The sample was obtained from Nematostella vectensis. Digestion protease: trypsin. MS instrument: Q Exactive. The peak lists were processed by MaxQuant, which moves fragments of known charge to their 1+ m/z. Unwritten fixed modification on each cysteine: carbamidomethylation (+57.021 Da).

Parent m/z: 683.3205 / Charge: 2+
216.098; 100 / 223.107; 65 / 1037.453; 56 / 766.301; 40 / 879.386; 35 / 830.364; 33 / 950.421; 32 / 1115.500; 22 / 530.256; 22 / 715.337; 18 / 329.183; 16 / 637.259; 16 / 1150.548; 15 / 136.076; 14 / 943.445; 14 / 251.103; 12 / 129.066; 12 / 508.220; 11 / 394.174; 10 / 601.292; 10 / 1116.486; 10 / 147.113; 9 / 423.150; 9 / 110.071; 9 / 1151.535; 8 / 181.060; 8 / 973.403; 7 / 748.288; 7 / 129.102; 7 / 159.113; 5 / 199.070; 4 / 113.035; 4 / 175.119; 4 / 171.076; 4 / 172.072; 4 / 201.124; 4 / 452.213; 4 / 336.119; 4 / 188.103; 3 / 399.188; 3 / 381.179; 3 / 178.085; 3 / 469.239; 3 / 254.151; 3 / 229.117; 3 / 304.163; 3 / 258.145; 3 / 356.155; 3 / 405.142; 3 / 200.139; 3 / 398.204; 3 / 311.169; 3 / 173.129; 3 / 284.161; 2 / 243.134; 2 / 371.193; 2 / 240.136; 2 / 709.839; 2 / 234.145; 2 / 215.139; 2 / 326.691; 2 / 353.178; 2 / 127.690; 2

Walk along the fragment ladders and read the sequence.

Precursor m/z 683.3205, charge 2+, neutral mass 1364.626 Da.

y ions, from the C-terminus, starting at water plus a proton (19.018):
y1 147.113: +128.095 = K
y2 234.145: +87.032 = S
y3 394.174: +160.029 = C(+57.02)
y4 508.220: +114.046 = N
y5 637.259: +129.039 = E
y6 766.301: +129.042 = E
y7 879.386: +113.085 = L/I
y8 950.421: +71.035 = A
y9 1037.453: +87.032 = S
y10 1150.548: +113.095 = L/I
Beyond the last y ion, up to the whole peptide (MH+): 215.09 = possibly N + T, or Q + S (order not shown)

Stepping through the b ions from the N-terminus, beginning from a proton (1.007):
b2 216.098: +215.091 = possibly N + T, or Q + S (order not shown)
b3 329.183: +113.085 = L/I

These steps get as far as [gap 215.091]LSALEENCSK, leaving the gaps open. L = Leu or Ile.

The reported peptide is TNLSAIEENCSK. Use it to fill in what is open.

215.091 = TN (calculated 215.091)
Whole peptide: calculated 1364.624 Da, measured 1364.626.

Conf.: very strong
Explained peaks: 129.102 y1-H2O | 147.113 y1 | 173.129 int LS-CO | 188.103 a2 | 199.070 b2-NH3 | 201.124 int LS | 215.139 int IE-CO | 216.098 b2 | 234.145 y2 | 243.134 int IE | 311.169 b3-H2O | 329.183 b3 | 394.174 y3 | 398.204 b4-H2O | 399.188 b4-NH3 | 469.239 b5-H2O | 508.220 y4 | 637.259 y5 | 748.288 y6-H2O | 766.301 y6 | 879.386 y7 | 950.421 y8 | 1037.453 y9 | 1150.548 y10